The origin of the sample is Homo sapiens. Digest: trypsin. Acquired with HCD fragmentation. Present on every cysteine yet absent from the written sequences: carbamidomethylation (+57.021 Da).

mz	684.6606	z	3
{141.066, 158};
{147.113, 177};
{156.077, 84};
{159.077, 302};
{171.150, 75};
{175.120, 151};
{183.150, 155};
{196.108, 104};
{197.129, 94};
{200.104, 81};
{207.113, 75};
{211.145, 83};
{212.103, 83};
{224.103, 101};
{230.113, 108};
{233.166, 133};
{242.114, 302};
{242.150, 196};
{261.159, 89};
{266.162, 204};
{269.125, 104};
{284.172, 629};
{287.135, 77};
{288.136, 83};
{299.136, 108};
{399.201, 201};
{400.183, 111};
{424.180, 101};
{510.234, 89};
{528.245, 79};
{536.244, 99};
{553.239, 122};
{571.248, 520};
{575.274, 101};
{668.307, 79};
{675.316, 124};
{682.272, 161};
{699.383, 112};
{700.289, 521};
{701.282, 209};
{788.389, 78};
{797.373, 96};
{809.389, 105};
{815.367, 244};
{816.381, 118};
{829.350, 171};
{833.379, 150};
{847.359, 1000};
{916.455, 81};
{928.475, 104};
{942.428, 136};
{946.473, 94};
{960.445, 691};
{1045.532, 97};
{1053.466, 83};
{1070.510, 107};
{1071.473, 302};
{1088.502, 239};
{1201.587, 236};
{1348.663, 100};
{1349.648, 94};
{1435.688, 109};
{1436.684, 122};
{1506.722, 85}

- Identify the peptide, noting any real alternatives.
  GTTGTQASFLQLFEGDDHK (confident)

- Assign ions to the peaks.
  b2-18 at 141.07 | y1 at 147.11 | b2 at 159.08 | y3^2+ at 200.10 | int. TQ-18 at 212.10 | int. TQ at 230.11 | int. FL-28 at 233.17 | b3-18 at 242.11 | int. LQ at 242.15 | int. FL at 261.16 | y2-18 at 266.16 | int. GTQ-18 at 269.13 | y2 at 284.17 | int. GTQ at 287.14 | b4-18 at 299.14 | y3 at 399.20 | b5-18 at 400.18 | y7^2+ at 424.18 | b6-18 at 528.25 | y9-17^2+ at 536.24 | y5-18 at 553.24 | y5 at 571.25 | y6 at 700.29 | y14-17^2+ at 809.39 | y7-18 at 829.35 | b9-18 at 833.38 | y7 at 847.36 | y8-18 at 942.43 | b10-18 at 946.47 | y8 at 960.45 | y9-17 at 1071.47 | y9 at 1088.50 | y10 at 1201.59 | y11 at 1348.66 | y12 at 1435.69 | y12 isotope at 1436.68 | y13 at 1506.72

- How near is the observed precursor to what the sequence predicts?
  Error in ppm: +0.2 (calculated m/z 684.6605).

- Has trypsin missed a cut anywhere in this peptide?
  None.

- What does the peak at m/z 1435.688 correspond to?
  m/z 1435.688 = y12; the last 12 residues (SFLQLFEGDDHK), charge 1+.

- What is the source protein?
  Adenylosuccinate lyase (ADSL, P30566), residues 200 to 218.